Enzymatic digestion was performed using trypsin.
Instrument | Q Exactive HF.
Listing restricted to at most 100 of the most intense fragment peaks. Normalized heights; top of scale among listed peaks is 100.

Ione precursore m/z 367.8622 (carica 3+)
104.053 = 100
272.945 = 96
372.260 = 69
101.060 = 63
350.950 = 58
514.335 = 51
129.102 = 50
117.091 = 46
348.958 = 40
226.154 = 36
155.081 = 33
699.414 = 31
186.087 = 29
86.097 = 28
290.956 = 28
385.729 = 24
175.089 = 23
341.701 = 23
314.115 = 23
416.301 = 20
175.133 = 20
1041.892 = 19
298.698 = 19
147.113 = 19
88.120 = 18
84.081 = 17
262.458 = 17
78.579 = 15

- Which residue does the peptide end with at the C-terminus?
  The residue is lysine (K).

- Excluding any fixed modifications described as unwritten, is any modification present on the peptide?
  No modifications to list.

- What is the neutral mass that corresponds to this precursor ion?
  The calculation (m/z − 1.00728) × 3 returns 1100.565 Da.

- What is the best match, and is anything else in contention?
  EAMAGQAAPKK (prob. 99%)

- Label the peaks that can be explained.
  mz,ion
84.08,Imm-K-NH3
104.05,Imm-M
129.10,y1-H2O
147.11,y1
314.12,b3-H2O
341.70,y7-NH3 2+
372.26,y3
385.73,y8 2+
514.34,y5
699.41,y7

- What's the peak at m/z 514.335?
  The identity of the m/z 514.335 peak is y5: the last 5 residues (AAPKK), charge 1+.